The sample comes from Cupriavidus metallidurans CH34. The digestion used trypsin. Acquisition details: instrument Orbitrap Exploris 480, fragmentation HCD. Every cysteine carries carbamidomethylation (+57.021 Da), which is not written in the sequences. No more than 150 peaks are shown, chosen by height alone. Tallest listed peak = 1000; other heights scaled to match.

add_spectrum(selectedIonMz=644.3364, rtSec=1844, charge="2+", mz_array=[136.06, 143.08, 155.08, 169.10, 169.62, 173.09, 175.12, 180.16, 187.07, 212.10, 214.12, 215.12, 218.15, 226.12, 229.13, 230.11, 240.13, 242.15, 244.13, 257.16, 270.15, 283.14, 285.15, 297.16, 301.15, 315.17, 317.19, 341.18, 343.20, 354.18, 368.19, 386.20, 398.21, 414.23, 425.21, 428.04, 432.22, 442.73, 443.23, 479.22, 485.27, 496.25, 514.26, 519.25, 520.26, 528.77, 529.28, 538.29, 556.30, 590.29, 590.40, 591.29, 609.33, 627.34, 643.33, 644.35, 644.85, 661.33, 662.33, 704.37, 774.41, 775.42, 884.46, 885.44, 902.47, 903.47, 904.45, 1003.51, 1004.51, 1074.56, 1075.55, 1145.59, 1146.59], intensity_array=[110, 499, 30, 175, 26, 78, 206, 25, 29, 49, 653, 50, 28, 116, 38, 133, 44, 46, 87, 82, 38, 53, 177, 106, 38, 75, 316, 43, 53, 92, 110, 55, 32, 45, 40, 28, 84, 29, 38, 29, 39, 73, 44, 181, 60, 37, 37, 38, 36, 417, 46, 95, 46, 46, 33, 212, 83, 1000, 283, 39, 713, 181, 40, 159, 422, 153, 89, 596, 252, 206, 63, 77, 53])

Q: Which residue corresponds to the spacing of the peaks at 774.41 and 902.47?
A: Here the gap is 128.06, a match for glutamine (Q) with its residue mass of 128.06.

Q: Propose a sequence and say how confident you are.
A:
* AAAATQLAASDAAR - 0.99

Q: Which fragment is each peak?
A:
- 143.08: b2
- 155.08: internal AT-H2O
- 173.09: internal AT
- 175.12: y1
- 187.07: internal DA
- 212.10: internal TQ-H2O
- 214.12: b3
- 215.12: b3 iso1
- 226.12: internal AAT-H2O
- 229.13: y2-NH3
- 230.11: internal TQ
- 242.15: internal QL
- 244.13: internal AAT
- 257.16: a4
- 283.14: internal ATQ-H2O
- 285.15: b4
- 301.15: internal ATQ
- 315.17: internal AAAT
- 317.19: y3
- 343.20: internal TQL
- 368.19: b5-H2O
- 386.20: b5
- 432.22: y4
- 442.73: y9-H2O++
- 443.23: y9-NH3++
- 496.25: b6-H2O
- 514.26: b6
- 519.25: y5
- 528.77: y11-H2O++
- 590.29: y6
- 591.29: y6 iso1
- 661.33: y7
- 662.33: y7 iso1
- 774.41: y8
- 775.42: y8 iso1
- 884.46: y9-H2O
- 885.44: y9-NH3
- 902.47: y9
- 903.47: y9 iso1
- 1003.51: y10
- 1004.51: y10 iso1
- 1074.56: y11
- 1075.55: y11 iso1
- 1145.59: y12
- 1146.59: y12 iso1

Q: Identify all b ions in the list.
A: b2, b3, b4, b5 and b6.